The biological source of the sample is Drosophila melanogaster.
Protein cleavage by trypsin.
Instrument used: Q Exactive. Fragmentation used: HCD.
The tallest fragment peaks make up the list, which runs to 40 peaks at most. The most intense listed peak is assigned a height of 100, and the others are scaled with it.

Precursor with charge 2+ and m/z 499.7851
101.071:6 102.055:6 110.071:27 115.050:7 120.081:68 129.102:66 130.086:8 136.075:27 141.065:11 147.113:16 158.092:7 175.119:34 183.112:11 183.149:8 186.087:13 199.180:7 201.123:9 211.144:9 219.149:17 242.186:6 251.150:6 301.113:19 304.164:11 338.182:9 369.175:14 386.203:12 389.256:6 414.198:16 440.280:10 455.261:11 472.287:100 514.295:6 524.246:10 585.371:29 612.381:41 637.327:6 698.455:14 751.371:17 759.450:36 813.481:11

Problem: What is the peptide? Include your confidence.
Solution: GGADLIPLSR
Certainty: very high, 99%

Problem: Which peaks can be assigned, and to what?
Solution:
115.050	b2
158.092	a3
175.119	y1
186.087	b3
301.113	b4
386.203	a5
414.198	b5
455.261	y4-NH3
472.287	y4
585.371	y5
698.455	y6
813.481	y7

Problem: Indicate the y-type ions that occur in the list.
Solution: y1, y4, y5, y6 and y7.

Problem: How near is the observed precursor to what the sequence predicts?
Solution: The m/z should be 499.7851 in theory, so the error is 0.0 ppm.

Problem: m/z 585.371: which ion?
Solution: Assignment for m/z 585.371: y5, i.e. the last 5 residues (IPLSR), charge 1+.